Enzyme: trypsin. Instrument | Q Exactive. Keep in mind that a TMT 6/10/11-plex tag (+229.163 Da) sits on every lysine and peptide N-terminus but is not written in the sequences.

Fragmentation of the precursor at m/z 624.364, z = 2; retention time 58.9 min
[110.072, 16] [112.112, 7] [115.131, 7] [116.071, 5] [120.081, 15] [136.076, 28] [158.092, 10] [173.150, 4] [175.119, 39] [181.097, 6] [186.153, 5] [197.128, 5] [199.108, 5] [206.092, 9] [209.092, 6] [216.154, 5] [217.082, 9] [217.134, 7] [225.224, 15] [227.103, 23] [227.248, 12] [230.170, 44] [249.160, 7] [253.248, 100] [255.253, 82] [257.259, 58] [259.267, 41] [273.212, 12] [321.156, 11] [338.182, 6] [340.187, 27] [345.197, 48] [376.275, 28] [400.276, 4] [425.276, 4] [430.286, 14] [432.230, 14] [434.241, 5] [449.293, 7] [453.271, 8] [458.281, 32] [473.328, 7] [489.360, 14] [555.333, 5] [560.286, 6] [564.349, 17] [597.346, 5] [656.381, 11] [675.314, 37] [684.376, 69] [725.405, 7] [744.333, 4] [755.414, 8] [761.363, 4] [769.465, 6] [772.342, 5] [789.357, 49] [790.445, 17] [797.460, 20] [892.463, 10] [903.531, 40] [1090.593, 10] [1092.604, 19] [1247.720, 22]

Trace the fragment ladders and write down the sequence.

Converting the precursor at m/z 624.364 (2+) to neutral mass gives 1246.713 Da.

From the C-terminus, the y series, with water plus one proton (19.018) as its origin:
y1 175.119: +156.101 = R
y2 338.182: +163.063 = Y
y4 564.349: +226.167 = perhaps L/I + L/I
y6 790.445: +226.096 = a gap that may be E + P (this step gives no order)
y7 903.531: +113.086 = L/I
Last y -> MH+ (whole peptide): 344.19 = D with the terminal +229.16

Beginning at a proton (1.007), read the b ions from the N-terminus:
b1 345.197: +344.190 = D with the terminal +229.16
b2 458.281: +113.084 = L/I
b3 555.333: +97.052 = P
b4 684.376: +129.043 = E
b5 797.460: +113.084 = L/I
Gap from the last b ion to MH+ - H2O: 432.25 = an open gap

Across the two ladders, b 797.460 to the complement of y 338.182: 113.09 = L/I

Assigned peptide DLPEILYR, theoretical mass 1246.712 Da. These steps cannot tell L from I.

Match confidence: almost certain
Identified fragments:
684.376,b4
345.197,b1
230.170,cleaved tag
903.531,y7
175.119,y1
458.281,b2
136.076,imm. Y
340.187,int(LPE)
1247.720,prec
797.460,b5
564.349,y4
790.445,y6
430.286,a2
321.156,y2-NH3
656.381,a4
158.092,y1-NH3
453.271,int(LPEI)
769.465,a5
338.182,y2
555.333,b3
434.241,y3-NH3